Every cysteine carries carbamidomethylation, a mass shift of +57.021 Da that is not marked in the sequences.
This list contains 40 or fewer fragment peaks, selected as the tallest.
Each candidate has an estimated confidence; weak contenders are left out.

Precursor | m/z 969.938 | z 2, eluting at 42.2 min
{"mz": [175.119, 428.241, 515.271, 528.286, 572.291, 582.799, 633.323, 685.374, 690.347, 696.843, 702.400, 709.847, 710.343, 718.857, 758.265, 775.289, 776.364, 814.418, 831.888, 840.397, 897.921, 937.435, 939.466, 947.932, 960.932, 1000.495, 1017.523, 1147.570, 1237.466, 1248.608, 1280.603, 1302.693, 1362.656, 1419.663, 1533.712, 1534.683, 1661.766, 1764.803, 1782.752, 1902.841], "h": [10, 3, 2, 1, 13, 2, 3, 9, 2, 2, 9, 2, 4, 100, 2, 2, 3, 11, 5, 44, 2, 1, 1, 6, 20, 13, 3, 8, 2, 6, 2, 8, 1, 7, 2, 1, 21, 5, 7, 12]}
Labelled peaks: 175.119 [y1], 702.400 [y6], 1017.523 [y8], 582.799 [y9++], 633.323 [y10++], 690.347 [y11++], 718.857 [y12++], 776.364 [y13++], 840.397 [y14++], 897.921 [y15++], 775.289 [b8], 1237.466 [b11], 428.241 [y3-NH3], 515.271 [y4-NH3], 572.291 [y5-NH3], 685.374 [y6-NH3], 814.418 [y7-NH3], 1000.495 [y8-NH3], 1147.570 [y9-NH3], 1248.608 [y10-NH3], 1362.656 [y11-NH3], 1419.663 [y12-NH3], 709.847 [y12-H2O++], 710.343 [y12-NH3++], 1533.712 [y13-H2O], 1534.683 [y13-NH3], 1661.766 [y14-H2O], 831.888 [y14-NH3++], 758.265 [b8-NH3], 960.932 [precursor-H2O++]
Candidate sequences:
1. GSDQDGNTFWELGSNRR (very strong, 99%)
Molecular formula: C80H119N27O30 | Calculated mass: 1937.8616 Da | Bonds covered: 10 of 16 | Neutral mass: 1937.861 Da | Order not fixed by the main ion series: G1-S2, W10-E11, L12-R16

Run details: The sample is from Sordaria macrospora. Conditions of this sample: strain: R19027 (wild type); genotype: wild type; genome: PRJNA391581; material: mycelium; time: 7 days; medium: BMM liquid medium; method: trypsin digestion, pH 8. The protease here was trypsin.